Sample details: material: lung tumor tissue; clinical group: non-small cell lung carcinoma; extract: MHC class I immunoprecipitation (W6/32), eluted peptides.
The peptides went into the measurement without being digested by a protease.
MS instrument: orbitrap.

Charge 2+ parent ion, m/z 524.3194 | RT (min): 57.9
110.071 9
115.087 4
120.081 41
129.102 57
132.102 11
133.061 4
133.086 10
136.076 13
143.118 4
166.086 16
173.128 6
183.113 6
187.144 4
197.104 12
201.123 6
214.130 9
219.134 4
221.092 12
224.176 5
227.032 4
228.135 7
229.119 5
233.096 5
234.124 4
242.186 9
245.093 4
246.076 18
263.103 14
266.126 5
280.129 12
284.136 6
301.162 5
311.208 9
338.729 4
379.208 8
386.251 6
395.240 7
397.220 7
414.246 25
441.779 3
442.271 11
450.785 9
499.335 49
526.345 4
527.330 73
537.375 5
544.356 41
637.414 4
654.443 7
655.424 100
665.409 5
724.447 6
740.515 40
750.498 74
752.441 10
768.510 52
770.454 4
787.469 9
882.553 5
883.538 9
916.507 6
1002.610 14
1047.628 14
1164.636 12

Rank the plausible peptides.
GRSLIKLNF (confidence 99%)

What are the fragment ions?
- F immonium, 120.08
- y_1, 166.09
- internal-SL-28, 173.13
- internal-SL-18, 183.11
- b_2-17, 197.10
- internal-SL, 201.12
- b_2, 214.13
- internal-LN, 228.14
- internal-IK, 242.19
- y_2-17, 263.10
- y_2, 280.13
- b_3-17, 284.14
- b_3, 301.16
- a_4, 386.25
- b_4-17, 397.22
- b_4, 414.25
- b_8^2, 441.78
- a_5, 499.34
- b_5, 527.33
- b_6-18, 637.41
- b_6, 655.42
- a_7, 740.52
- b_7-18, 750.50
- b_7, 768.51
- b_8, 882.55
- prec, 1047.63

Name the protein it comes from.
RING-type E3 ubiquitin-protein ligase PPIL2 (PPIL2, Q13356), residues 85 to 93.